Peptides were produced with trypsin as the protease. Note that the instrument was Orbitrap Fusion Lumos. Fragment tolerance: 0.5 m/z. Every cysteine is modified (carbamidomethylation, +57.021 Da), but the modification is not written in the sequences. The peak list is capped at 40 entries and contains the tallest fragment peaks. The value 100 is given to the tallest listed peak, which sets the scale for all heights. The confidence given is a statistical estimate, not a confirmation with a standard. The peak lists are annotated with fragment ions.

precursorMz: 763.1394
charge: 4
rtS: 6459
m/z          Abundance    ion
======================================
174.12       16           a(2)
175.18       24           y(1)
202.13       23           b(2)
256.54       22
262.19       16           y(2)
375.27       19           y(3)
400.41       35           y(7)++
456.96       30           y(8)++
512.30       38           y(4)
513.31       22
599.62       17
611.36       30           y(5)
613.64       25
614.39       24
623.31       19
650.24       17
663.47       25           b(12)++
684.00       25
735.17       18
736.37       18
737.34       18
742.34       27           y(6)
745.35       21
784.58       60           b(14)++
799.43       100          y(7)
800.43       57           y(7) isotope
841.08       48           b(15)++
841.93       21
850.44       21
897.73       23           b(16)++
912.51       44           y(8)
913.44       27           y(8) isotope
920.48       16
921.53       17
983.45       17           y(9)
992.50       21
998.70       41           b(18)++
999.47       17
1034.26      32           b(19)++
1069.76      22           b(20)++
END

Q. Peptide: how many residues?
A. 28 residues long.

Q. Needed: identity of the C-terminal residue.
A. The residue is arginine (R).

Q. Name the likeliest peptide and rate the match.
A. NSLDSVSDRDHVLELLSDAAIGMVHLSR (0.99)

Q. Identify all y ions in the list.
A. y1, y2, y3, y4, y5, y6, y7, y8 and y9.